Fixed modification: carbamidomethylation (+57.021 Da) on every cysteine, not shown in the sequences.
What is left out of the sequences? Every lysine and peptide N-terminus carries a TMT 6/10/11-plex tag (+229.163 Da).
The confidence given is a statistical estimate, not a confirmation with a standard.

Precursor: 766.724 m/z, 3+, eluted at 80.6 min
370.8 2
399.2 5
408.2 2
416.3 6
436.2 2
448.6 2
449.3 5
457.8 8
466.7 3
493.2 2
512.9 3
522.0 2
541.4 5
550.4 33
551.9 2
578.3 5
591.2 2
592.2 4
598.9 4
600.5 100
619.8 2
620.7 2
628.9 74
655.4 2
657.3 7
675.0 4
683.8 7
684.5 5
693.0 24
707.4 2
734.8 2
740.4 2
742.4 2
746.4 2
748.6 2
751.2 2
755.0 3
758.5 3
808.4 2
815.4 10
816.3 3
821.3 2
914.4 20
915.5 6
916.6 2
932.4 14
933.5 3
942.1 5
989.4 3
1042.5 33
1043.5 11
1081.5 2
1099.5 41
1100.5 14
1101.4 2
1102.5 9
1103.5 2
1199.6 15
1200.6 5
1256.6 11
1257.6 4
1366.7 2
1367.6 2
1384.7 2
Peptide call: unassigned

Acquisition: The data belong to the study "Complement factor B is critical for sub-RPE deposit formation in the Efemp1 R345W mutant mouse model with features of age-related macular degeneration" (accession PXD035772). This sample is of Mus musculus origin. The digesting enzyme was trypsin. Fragmentation by CID; spectra measured on Orbitrap Fusion Lumos. Fragment masses are of low resolution, good to about 0.5 m/z.